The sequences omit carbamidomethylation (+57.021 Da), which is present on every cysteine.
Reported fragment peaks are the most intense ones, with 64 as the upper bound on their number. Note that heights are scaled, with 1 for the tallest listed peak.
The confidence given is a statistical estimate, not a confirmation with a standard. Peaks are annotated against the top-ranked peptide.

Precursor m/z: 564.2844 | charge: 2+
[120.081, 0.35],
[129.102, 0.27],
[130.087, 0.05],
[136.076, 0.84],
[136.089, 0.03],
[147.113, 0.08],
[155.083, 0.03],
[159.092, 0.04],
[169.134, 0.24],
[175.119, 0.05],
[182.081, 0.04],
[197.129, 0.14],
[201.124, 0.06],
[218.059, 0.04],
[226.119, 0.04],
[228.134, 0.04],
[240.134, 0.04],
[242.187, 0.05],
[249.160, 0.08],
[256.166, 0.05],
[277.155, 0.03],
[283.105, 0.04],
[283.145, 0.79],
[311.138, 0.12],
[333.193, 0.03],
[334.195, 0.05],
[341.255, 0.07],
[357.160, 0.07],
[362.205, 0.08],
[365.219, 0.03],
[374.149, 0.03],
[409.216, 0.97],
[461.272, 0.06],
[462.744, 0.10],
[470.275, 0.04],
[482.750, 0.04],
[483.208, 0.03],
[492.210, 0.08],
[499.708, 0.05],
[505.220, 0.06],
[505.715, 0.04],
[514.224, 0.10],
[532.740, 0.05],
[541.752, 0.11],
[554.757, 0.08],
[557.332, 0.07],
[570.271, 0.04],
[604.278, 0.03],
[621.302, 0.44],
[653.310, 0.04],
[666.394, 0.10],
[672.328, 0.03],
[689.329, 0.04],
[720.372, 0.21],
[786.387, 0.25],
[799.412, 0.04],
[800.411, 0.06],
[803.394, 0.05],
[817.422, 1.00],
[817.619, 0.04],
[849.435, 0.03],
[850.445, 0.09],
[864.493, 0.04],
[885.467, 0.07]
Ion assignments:
y1 +K 147.11
y3 +NT 362.21
y4 +V 461.27
y5 +C 621.30
y6 +V 720.37
y7 +P 817.42
y7(2+) 409.22
y8(2+) +F 482.75
b2 +YF 311.14
y1-18 129.10
y1-17 130.09
y5-17 604.28
y7-18 799.41
a2 283.15
int. PV-28 169.13
int. PV 197.13
int. PVC 357.16
int. CVN 374.15
int. PVCVN 570.27
imm F 120.08
imm Y 136.08
Suggested sequence: YFPVCVNTK
Conf.: almost certain
Runners-up: none
Elemental formula: C52H78N12O14S; Share of listed intensity explained: 70%; Source protein: WASH complex subunit 1 (Washc1, Q8VDD8); Protein positions: 141-149; Organism: Mus musculus; Observed mass: 1126.554 Da

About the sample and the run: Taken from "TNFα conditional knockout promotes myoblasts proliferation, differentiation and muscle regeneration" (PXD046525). Sample origin: Mus musculus. The digest was prepared with trypsin. Fragmentation by HCD; spectra measured on Orbitrap Exploris 480.